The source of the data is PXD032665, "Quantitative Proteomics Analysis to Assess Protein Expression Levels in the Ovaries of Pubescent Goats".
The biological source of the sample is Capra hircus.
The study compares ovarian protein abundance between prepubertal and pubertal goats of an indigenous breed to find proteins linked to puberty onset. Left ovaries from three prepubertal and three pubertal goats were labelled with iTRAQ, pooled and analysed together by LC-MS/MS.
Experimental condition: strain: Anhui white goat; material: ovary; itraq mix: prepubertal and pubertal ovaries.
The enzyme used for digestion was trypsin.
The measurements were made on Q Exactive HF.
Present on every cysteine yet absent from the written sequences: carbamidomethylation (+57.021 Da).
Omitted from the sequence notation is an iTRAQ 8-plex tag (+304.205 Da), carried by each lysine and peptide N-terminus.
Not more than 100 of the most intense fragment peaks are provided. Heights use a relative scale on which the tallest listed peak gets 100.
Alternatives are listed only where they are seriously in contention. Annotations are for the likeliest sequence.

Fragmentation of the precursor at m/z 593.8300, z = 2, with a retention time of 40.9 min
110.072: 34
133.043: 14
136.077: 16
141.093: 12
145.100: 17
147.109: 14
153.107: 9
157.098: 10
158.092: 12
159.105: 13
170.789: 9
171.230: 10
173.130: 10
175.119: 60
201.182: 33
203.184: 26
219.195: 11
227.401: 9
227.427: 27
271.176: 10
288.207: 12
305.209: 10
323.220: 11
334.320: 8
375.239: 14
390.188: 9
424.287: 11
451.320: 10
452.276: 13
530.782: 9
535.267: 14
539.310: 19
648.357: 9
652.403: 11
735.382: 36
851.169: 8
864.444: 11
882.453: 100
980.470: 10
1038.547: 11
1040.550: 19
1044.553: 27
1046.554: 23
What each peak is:
y1 +R	175.119
y2 +I	288.207
y3 +S	375.239
y4 +C	535.267
y5 +L	648.357
y6 +S	735.382
b1 +F	452.276
b2 +S	539.310
b3 +L	652.403
y1-NH3	158.092
y2-NH3	271.176
a1	424.287
C(cam) immonium	133.043
Best candidate: FSLCSIR [0.99]
Elemental formula: C45[13C]7H87N14[15N]O14S
Error: -2.4 ppm
Explained intensity: 31%
Backbone bonds with an ion: 6 of 6
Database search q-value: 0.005
Protein's organism: Capra hircus
Observed mass: 1185.645 Da
Stretches of unproven order: none